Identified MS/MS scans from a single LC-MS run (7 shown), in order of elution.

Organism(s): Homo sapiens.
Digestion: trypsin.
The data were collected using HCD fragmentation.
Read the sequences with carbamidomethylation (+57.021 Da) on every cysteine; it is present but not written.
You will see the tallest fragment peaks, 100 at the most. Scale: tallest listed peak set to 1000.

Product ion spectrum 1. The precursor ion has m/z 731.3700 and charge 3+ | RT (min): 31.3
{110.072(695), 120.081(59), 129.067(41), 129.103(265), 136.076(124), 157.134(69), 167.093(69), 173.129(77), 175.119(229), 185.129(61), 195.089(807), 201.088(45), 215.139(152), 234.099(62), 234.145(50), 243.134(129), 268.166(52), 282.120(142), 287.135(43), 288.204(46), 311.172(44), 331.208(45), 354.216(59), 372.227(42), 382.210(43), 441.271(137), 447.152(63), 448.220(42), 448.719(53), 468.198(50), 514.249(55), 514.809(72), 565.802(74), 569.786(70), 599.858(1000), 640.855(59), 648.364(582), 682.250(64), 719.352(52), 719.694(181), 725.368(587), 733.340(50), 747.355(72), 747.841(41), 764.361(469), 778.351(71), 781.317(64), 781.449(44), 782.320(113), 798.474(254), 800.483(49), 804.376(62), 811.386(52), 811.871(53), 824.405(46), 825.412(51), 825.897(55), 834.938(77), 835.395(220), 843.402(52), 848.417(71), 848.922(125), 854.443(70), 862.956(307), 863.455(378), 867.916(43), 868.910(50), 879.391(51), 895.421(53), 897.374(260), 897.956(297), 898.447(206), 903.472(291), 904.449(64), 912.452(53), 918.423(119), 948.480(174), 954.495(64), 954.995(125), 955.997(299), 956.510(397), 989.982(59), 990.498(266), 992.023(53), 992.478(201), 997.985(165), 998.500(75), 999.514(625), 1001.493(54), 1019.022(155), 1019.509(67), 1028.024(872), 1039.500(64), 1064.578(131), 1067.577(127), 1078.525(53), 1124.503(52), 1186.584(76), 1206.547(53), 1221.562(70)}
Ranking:
1. HGSWGSGLDMHTKPWIRAR	90%
Interpreted peaks:
ion	m/z
y18(2+)	1028.024
b2	195.089
H immonium	110.072
y17(2+)	999.514
parent-H2O(3+)	725.368
y10(2+)	648.364
y15(2+) iso1	863.455
y15(2+)	862.956
y16(2+)	955.997
y17-H2O(2+)	990.498
b9	897.374
y6	798.474
y1	175.119
y18-H2O(2+)	1019.022
b3	282.120
y15-NH3(2+)	854.443
a2	167.093
y18-NH3(2+)	1019.509
b4	468.198
y6-NH3	781.449

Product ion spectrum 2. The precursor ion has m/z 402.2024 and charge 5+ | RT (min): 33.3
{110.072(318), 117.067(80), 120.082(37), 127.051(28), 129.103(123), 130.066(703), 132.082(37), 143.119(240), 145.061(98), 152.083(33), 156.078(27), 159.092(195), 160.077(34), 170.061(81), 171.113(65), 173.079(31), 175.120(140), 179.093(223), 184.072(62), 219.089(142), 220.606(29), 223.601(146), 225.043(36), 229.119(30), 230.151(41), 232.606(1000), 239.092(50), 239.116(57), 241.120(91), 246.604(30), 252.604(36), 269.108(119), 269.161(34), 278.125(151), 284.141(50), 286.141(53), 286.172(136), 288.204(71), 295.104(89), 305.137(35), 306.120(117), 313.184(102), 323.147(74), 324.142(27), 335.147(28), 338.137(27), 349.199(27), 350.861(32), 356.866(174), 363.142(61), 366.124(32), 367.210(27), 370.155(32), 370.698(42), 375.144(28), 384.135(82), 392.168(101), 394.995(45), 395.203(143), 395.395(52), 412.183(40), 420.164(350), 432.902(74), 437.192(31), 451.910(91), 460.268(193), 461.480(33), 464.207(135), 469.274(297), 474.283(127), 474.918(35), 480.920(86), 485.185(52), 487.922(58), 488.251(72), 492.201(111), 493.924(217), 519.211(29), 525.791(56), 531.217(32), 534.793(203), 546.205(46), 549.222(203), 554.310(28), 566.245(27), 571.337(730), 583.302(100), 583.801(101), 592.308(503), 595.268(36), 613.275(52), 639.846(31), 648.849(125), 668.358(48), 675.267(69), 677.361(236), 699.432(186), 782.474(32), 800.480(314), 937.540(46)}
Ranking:
1. (ac)-HGSWGSGLDMHTKPWIR	99%
Interpreted peaks:
ion	m/z
y4	571.337
y9(2+)	592.308
H immonium	110.072
y6	800.480
y7(2+)	469.274
internal-GL-CO	143.119
y11(2+)	677.361
y8(2+)	534.793
b5-H2O	549.222
W immonium	159.092
y7-H2O(2+)	460.268
y5	699.432
y8(3+)	356.866
y9(3+)	395.203
b2-H2O	219.089
y1	175.120
y4(2+)	286.172
y3	474.283
y10(2+)	648.849
internal-MH	269.108
b3-H2O	306.120
b4-H2O	492.201
y7(3+)	313.184
y9-H2O(2+) iso1	583.801
y9-H2O(2+)	583.302
internal-GS	145.061
y11(3+)	451.910
y12(3+)	480.920
internal-DMH	384.135
internal-GS-CO	117.067
y10(3+)	432.902
y2	288.204
internal-GL	171.113
internal-HT	239.116
y8-H2O(2+)	525.791
internal-GLD	286.141
internal-DMHT	485.185
internal-PW	284.141
y11-H2O(2+)	668.358
y7	937.540
internal-TK	230.151
a1	152.083
y6-H2O	782.474
internal-MHT	370.155
y10-H2O(2+)	639.846
internal-LD	229.119
b4-H2O(2+)	246.604
internal-GS-H2O	127.051
y4-NH3	554.310
internal-HTK-H2O	349.199
internal-HTK	367.210

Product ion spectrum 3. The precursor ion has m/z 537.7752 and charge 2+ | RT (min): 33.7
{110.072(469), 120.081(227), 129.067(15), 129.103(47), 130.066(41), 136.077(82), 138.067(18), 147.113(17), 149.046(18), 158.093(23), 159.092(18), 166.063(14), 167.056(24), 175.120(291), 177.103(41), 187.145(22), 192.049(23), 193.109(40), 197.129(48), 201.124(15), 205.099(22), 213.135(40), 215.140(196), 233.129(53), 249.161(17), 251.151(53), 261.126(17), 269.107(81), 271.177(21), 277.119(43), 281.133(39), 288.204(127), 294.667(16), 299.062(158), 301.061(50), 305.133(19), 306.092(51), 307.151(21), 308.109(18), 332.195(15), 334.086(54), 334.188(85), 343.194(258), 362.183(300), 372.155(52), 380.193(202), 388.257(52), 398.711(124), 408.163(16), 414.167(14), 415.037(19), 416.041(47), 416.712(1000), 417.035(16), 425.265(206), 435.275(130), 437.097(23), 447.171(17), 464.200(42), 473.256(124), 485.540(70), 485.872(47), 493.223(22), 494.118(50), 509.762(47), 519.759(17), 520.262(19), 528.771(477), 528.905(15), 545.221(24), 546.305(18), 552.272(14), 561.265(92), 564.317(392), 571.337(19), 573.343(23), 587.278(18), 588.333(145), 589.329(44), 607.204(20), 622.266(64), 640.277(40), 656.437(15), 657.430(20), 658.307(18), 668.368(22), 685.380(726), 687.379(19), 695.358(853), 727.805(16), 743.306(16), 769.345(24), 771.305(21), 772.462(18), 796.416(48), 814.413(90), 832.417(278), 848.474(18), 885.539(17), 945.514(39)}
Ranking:
1. Q(deam)LHMEFLR	99%
Interpreted peaks:
ion	m/z
y6(2+)	416.712
y5	695.358
parent-H2O(2+)	528.771
H immonium	110.072
y4	564.317
b3-H2O	362.183
y1	175.120
y6	832.417
F immonium	120.081
b3	380.193
a2	215.140
y3	435.275
y2	288.204
y7(2+)	473.256
y6-H2O	814.413
internal-HM	269.107
b5-H2O	622.266
internal-LH	251.151
internal-EF	277.119
b5	640.277
internal-HMEF	545.221
y1-NH3	158.093
b4-H2O	493.223
y2-NH3	271.177
y4-H2O	546.305
internal-MEF	408.163

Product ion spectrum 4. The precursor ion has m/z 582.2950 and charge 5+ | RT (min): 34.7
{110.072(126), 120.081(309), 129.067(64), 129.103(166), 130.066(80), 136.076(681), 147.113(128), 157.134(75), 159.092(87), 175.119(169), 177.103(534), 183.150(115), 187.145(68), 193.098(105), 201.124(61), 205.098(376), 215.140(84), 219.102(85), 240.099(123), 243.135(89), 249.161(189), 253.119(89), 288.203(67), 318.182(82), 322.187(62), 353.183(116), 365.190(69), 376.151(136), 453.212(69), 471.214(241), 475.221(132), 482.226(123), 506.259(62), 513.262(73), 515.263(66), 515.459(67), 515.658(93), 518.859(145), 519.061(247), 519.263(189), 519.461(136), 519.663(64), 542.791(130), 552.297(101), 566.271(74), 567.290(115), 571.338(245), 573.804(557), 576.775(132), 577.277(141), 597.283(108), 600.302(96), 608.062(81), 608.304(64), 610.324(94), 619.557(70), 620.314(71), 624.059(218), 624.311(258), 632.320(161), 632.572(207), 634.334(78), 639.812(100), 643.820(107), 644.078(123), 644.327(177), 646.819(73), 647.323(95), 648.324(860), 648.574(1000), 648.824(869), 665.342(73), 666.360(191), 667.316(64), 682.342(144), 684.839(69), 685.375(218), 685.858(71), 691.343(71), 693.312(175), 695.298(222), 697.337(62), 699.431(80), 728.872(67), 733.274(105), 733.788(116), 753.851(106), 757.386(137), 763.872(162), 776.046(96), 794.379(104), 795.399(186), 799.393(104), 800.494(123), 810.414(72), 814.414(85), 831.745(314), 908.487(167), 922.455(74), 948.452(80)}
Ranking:
1. GFLPPASEKHGSWGSGLDM(ox)HTKPWIR	99%
Interpreted peaks:
ion	m/z
a2	177.103
b2	205.098
y22(3+)	831.745
F immonium	120.081
y23(5+) iso1	519.061
y4	571.338
y23(5+) iso2	519.263
y1	175.119
y23(5+)	518.859
y13(2+)	757.386
y23(5+) iso3	519.461
y8(2+)	542.791
H immonium	110.072
internal-PPASE	482.226
internal-PPAS	353.183
y14(3+)	567.290
b8	799.393
y9(2+)	600.302
internal-PPASEK	610.324
W immonium	159.092
b3	318.182
y5	699.431
y16(2+)	922.455
y12(2+)	728.872
y2	288.203

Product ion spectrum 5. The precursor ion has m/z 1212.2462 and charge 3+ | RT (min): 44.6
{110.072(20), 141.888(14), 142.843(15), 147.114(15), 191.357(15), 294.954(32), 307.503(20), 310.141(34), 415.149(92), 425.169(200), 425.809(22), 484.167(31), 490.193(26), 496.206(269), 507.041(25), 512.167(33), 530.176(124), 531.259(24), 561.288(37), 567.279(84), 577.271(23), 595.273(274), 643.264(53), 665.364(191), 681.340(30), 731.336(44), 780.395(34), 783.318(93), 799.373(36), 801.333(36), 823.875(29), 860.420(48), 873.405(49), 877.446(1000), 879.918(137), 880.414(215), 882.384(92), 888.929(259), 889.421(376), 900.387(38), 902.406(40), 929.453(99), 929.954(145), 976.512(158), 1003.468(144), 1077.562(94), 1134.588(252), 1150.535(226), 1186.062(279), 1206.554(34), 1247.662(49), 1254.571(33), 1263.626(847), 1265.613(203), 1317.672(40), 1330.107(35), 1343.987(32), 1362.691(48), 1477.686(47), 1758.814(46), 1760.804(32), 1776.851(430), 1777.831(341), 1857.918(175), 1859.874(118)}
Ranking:
1. GTNVMVTHYFLPPDDAVPSDDDLGTVPDYNQLK picked at isotope +1	90%
Interpreted peaks:
ion	m/z
y7	877.446
b11	1263.626
y16	1776.851
y22(2+)	1186.062
internal-PPDDAV	595.273
internal-PPDDA	496.206
y16(2+)	888.929
y10	1134.588
b10	1150.535
y16-NH3(2+)	880.414
internal-PPDD	425.169
y5	665.364
b17	1857.918
y8	976.512
y17-NH3(2+)	929.954
b9	1003.468
b16(2+)	879.918
internal-PSDDD	530.176
b17(2+)	929.453
y9	1077.562
internal-PSDD	415.149
internal-PSDDDL	643.264
y11	1247.662
y7-NH3	860.420
y12	1362.691
b16	1758.814
internal-PDYNQL	731.336
internal-HYFL	561.288
y6	780.395
internal-PPD	310.141
internal-PDYN	490.193
H immonium	110.072
y1	147.114

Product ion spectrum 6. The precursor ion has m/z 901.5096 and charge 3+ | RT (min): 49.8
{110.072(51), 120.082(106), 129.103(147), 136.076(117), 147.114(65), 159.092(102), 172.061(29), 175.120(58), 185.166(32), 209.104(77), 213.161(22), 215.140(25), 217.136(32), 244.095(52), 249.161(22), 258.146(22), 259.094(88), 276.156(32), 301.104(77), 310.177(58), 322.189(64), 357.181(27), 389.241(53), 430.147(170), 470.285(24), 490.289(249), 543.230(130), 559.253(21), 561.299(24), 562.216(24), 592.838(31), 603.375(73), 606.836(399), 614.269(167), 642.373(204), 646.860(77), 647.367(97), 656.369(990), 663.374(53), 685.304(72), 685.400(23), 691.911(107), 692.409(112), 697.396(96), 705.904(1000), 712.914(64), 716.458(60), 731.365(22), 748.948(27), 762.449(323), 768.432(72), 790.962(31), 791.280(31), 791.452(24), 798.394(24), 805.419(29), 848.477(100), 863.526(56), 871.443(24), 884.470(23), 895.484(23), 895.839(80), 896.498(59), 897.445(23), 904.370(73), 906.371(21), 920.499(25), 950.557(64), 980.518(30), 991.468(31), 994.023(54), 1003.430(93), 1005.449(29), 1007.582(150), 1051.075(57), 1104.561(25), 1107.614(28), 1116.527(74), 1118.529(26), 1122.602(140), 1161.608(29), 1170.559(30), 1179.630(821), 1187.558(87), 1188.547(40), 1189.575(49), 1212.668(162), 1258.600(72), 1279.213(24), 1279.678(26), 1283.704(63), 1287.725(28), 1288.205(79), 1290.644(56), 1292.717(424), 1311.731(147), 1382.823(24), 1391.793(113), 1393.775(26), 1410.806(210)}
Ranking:
1. KGILERLESGEVVIGDGSFLITLEK	99%
Interpreted peaks:
ion	m/z
b13(2+)	705.904
b12(2+)	656.369
y11	1179.630
y12	1292.717
b11(2+)	606.836
b14(2+)	762.449
y4	490.289
b13	1410.806
b11	1212.668
y9	1007.582
b12	1311.731
y1-H2O	129.103
y10	1122.602
y13	1391.793
F immonium	120.082
b16(2+)	848.477
b12-H2O(2+)	647.367
b13-NH3(2+)	697.396
parent-NH3(3+)	895.839
y12(2+)	646.860
y5	603.375
y1	147.114
y8	950.557
y6	716.458
y7	863.526
b19(2+)	994.023
y3	389.241
internal-VI-CO	185.166
y2	276.156
b15(2+)	790.962
y11-H2O	1161.608
b13-NH3	1393.775
b18(2+)	920.499
internal-IT	215.140
b8(2+)	470.285
y2-H2O	258.146
internal-VI	213.161

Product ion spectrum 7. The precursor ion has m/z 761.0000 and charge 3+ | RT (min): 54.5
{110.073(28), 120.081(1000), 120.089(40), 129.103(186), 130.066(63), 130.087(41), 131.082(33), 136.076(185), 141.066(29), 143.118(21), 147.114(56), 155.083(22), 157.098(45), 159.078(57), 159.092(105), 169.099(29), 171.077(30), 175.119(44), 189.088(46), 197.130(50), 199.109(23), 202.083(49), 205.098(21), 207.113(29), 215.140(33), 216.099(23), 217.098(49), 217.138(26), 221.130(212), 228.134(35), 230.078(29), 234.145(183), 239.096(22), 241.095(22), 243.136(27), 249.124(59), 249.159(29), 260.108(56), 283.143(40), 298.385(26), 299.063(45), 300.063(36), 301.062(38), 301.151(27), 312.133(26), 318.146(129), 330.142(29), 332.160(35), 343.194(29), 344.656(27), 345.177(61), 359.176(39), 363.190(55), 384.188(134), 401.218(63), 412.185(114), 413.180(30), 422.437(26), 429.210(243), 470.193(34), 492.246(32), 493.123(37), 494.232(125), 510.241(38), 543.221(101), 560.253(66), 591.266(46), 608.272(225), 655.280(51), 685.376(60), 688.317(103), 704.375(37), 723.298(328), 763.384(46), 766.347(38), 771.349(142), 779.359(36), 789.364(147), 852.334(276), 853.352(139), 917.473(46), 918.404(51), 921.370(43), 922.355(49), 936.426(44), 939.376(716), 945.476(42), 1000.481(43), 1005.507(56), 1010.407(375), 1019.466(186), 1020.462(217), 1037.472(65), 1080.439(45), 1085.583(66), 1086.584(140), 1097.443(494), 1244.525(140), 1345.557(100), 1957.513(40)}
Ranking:
1. AGSNVMQTFTFSASEDNMESK	99%
Interpreted peaks:
ion	m/z
F immonium	120.081
y8	939.376
y10	1097.443
y9	1010.407
y6	723.298
y7	852.334
b5	429.210
y5	608.272
b10-NH3	1020.462
internal-TF-CO	221.130
y1-H2O	129.103
b10-H2O	1019.466
y2	234.145
b8	789.364
b8-H2O	771.349
y11	1244.525
y4	494.232
b5-NH3	412.185
b7	688.317
b6-NH3	543.221
y12	1345.557
b6	560.253
b10	1037.472
a5	401.218
y3-H2O	345.177
internal-TF	249.124
internal-SA	159.078
internal-MQ	260.108
y1	147.114
y3	363.190
b9-H2O	918.404
internal-SN	202.083
y8-NH3	922.355
b9	936.426
y8-H2O	921.370
y1-NH3	130.087
internal-SNV-H2O	283.143
internal-VMQ	359.176
y8(2+)	470.193
internal-SA-CO	131.082
internal-DN	230.078
internal-SA-H2O	141.066
b4	330.142
internal-SNV	301.151
b4-H2O	312.133
b3	216.099